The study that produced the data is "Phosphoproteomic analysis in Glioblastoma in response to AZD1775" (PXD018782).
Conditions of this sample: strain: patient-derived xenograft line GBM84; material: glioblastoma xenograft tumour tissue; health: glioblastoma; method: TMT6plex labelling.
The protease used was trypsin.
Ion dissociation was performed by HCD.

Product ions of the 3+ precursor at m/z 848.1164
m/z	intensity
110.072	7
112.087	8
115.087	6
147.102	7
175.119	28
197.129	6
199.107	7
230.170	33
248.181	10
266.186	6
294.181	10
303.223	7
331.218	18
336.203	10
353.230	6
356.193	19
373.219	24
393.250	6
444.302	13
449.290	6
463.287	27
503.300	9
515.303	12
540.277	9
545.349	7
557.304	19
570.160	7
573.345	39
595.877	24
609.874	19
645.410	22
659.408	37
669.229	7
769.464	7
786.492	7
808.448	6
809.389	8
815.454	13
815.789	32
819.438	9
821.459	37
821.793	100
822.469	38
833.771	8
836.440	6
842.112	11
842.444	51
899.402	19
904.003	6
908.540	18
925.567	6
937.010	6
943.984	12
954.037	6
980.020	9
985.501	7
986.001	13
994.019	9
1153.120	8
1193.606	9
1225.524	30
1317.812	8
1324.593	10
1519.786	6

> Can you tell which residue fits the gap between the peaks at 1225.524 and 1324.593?
Peak-to-peak difference 99.069; matches valine (V), residue mass 99.068.

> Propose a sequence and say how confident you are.
  [+229.1629]-TLEPVRPPVVPNDY[+79.9663]VPSPTR, almost certain

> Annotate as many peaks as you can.
112.087 Imm-R-NH3
175.119 y(1)+
197.129 internal PV
199.107 internal PT
230.170 whole tag
294.181 internal PPV
303.223 a(1)+
331.218 b(1)+
353.230 internal PVR
356.193 y(3)-NH3+
373.219 y(3)+
393.250 internal PPVV
444.302 b(2)+
463.287 b(6)++
503.300 b(7)-NH3++
540.277 y(5)-NH3+
545.349 a(3)+
557.304 y(5)+
570.160 internal PNDY[+79.9663]
573.345 b(3)+
609.874 b(9)++
659.408 b(10)++
669.229 internal PNDY[+79.9663]V
769.464 b(5)+
809.389 y(14)++
815.454 parent-H3PO4+++
815.789 parent-H3PO4+++ isotope
822.469 b(13)++
842.112 parent-H2O+++
842.444 parent-NH3+++
899.402 y(7)+
908.540 b(6)-NH3+
925.567 b(6)+
943.984 b(14)++
985.501 y(17)++
986.001 y(17)++ isotope
1225.524 y(10)+
1317.812 b(10)+
1324.593 y(11)+

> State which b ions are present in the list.
b1, b2, b3, b5, b6, b9, b10, b13 and b14.

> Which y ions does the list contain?
y1, y3, y5, y7, y10, y11, y14 and y17.

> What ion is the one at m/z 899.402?
That's y(7)+ at m/z 899.402, in other words the last 7 residues (YVPSPTR), charge 1+.

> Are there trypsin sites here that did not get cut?
There are none.